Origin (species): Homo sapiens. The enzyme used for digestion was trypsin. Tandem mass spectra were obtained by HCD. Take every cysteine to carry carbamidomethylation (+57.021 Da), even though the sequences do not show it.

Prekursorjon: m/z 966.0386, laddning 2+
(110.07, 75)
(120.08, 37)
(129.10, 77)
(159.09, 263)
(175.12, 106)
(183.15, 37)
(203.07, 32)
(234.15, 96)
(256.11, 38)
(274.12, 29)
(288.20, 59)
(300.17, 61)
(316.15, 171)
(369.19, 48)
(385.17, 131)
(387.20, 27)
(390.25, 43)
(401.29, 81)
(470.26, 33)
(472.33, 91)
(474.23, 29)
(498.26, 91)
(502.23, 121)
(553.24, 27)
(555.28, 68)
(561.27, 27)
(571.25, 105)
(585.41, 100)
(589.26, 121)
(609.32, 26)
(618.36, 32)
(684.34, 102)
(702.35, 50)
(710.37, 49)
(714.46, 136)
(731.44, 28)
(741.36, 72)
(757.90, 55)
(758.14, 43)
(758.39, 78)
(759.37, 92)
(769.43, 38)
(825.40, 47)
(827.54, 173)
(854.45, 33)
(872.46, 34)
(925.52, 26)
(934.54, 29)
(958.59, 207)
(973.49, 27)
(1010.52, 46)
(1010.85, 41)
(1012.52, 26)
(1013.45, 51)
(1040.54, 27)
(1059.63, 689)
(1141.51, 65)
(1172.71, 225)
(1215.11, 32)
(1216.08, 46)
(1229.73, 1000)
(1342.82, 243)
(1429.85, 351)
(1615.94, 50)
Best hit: SDIWSLGITMIELAILR
Match confidence: 99%
Close rivals: none
Elemental formula: C88H147N21O25S; Calculated monoisotopic mass: 1930.0598 Da; Backbone bonds with an ion: 15 of 16; Neutral mass: 1930.063 Da; Order taken from the database: S1-D2
Ion assignments:
175.12	y1
288.20	y2
401.29	y3
472.33	y4
585.41	y5
714.46	y6
827.54	y7
958.59	y8
1059.63	y9
1172.71	y10
1229.73	y11
1342.82	y12
1429.85	y13
1615.94	y14
203.07	b2
316.15	b3
502.23	b4
589.26	b5
702.35	b6
759.37	b7
872.46	b8
571.25	b5-H2O
684.34	b6-H2O
741.36	b7-H2O
854.45	b8-H2O
474.23	a4
561.27	a5
256.11	internal WS-H2O
274.12	internal WS
300.17	internal IW
369.19	internal IWS-H2O
387.20	internal IWS
159.09	Imm-W